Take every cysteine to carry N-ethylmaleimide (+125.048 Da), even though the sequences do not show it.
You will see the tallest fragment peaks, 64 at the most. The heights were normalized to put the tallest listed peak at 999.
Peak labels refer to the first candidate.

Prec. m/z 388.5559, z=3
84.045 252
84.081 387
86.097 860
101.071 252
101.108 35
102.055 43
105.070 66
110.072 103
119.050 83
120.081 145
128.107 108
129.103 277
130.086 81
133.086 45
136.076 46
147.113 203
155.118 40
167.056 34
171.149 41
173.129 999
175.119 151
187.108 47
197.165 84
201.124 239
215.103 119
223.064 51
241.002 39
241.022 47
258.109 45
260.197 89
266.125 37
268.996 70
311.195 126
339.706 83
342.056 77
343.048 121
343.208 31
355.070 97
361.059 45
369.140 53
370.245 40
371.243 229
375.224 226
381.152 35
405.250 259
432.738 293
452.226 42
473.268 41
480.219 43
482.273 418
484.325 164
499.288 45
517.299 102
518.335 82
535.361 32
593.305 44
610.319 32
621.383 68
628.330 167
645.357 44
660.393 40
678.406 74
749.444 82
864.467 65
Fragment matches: 175.12 [y1], 371.24 [y3], 484.33 [y4], 621.38 [y5], 311.20 [y5^2], 678.41 [y6], 339.71 [y6^2], 749.44 [y7], 375.22 [y7^2], 864.47 [y8], 432.74 [y8^2], 482.27 [y9^2], 201.12 [b2], 473.27 [y9-18^2], 173.13 [a2], 187.11 [int VD-28], 215.10 [int VD], 266.13 [int AGH], 381.15 [int DAGH], 86.10 [Imm-L/I], 110.07 [Imm-H]
Leading candidate: TVVDAGHLPVR
Confidence in the match: very high, 99%
PTMs: none
Precursor mass error: +0.0 ppm
Cleavages seen: 8 of 10
Organism: Drosophila melanogaster
Residues the ladder does not order: T1-V2, P9-V10

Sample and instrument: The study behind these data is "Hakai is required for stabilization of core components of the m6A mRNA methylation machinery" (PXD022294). The specimen is from Drosophila melanogaster. Conditions of this sample: strain: S2R+; material: cells; genotype: control knockdown (lacZ dsRNA). The digesting enzyme was trypsin. Peptides were fragmented with HCD and the spectra were recorded on Q Exactive Plus.